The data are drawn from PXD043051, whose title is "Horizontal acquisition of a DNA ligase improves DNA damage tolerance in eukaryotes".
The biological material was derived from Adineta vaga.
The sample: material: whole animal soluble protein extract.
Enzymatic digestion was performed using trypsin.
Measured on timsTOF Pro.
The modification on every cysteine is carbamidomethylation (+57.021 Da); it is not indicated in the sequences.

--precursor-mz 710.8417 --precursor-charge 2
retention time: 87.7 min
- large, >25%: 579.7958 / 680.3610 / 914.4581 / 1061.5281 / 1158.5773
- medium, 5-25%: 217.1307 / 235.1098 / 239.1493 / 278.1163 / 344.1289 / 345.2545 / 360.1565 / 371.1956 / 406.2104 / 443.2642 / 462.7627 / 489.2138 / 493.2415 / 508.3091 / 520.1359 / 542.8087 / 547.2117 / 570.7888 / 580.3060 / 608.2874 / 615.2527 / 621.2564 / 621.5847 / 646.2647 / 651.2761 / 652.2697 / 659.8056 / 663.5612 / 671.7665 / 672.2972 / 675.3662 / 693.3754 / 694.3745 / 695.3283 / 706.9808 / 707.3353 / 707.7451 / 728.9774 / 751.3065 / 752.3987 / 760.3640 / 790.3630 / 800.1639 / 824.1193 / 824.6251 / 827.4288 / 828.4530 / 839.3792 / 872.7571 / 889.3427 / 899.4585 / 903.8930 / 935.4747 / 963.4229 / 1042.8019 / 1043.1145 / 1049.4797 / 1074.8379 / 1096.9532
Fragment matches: 345.2545 y3 +VVK | 508.3091 y4 +Y | 680.3610 y6 +GD | 827.4288 y7 +F | 914.4581 y8 +S | 1061.5281 y9 +F | 1158.5773 y10 +P | 579.7958 y10++ | 360.1565 b3 +DFP | 570.7888 y10-H2O++ | 489.2138 b4-H2O | 235.1098 a2 | 651.2761 internal PFSFGD
Proposed sequence: DFPFSFGDYVVK
Estimated probability: 99%
Other candidates: none close
Mods: none
Elemental formula: C70H93N13O19
Mass error: -1.6 ppm
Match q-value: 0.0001
Neutral mass: 1419.669 Da